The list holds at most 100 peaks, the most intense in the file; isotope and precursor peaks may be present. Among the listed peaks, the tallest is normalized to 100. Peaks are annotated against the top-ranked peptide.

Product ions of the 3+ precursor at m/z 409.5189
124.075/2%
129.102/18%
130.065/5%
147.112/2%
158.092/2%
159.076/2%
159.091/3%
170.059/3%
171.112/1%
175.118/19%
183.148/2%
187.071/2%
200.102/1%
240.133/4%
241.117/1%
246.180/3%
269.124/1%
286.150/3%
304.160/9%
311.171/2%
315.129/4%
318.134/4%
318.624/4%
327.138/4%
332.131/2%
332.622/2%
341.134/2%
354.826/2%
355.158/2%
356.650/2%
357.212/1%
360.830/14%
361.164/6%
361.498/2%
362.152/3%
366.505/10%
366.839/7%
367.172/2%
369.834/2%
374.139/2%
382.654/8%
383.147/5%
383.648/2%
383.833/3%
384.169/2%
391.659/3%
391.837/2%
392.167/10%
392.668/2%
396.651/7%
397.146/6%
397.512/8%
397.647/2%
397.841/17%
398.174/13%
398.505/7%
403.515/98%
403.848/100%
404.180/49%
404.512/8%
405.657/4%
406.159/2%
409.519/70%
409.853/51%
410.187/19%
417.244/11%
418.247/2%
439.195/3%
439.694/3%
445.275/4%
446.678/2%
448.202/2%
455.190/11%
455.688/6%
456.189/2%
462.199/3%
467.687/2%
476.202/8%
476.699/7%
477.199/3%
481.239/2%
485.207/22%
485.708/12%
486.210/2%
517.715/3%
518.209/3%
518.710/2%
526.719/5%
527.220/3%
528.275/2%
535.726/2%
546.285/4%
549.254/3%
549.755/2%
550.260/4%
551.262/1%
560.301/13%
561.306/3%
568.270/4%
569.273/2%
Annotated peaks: no assignments
ID: no confident match
Precursor neutral mass: 1225.535 Da

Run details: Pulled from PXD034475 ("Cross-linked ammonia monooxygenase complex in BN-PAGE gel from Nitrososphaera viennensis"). The sample comes from Nitrososphaera viennensis EN76. The sample: strain: EN76; material: membrane protein complex (ammonia monooxygenase band); treatment: DSSO cross-linking; medium: freshwater medium with ammonium chloride and pyruvate, continuous culture; extract: DDM membrane extract, BN-PAGE band 7. Digestion of the proteins employed trypsin. Spectra were recorded on Q Exactive HF using HCD fragmentation.